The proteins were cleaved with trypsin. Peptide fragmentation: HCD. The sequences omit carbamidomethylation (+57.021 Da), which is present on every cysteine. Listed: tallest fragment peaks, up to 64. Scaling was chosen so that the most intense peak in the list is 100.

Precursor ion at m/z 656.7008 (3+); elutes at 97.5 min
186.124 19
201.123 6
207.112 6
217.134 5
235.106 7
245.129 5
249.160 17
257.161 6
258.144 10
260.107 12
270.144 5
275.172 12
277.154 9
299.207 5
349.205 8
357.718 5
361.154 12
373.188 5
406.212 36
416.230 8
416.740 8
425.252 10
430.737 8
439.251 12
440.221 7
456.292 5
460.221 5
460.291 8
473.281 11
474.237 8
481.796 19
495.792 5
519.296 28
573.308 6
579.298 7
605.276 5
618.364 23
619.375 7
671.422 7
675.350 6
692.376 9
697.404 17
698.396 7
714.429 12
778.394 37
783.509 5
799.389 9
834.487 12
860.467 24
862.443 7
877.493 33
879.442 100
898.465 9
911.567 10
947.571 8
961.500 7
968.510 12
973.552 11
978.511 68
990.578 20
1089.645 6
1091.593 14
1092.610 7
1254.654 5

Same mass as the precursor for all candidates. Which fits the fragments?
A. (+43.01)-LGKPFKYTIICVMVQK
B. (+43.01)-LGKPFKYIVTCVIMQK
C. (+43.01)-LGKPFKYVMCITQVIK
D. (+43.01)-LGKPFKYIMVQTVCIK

It's B: (+43.01)-LGKPFKYIVTCVIMQK.

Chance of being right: 95%
Lower-ranked matches: LGKPFK(+43.01)YIVTCVIMQK, probability 5%
Annotated peaks, assuming the first:
a2: 186.124
VT internal: 201.123
PF-CO internal: 217.134
PF internal: 245.129
YI-CO internal: 249.160
y2-H2O: 257.161
y2-NH3: 258.144
CV internal: 260.107
y2: 275.172
YI internal: 277.154
b6-NH3²⁺: 349.205
b6²⁺: 357.718
VTC internal: 361.154
CVI internal: 373.188
y3: 406.212
b7-NH3²⁺: 430.737
b7²⁺: 439.251
y7²⁺: 440.221
VTCV internal: 460.221
IVTC internal: 474.237
b8²⁺: 495.792
y4: 519.296
y5: 618.364
b6-NH3: 697.404
b6: 714.429
y6: 778.394
b7-NH3: 860.467
b7: 877.493
y7: 879.442
b8-NH3: 973.552
y8: 978.511
b8: 990.578
b9: 1089.645
y9: 1091.593
y10: 1254.654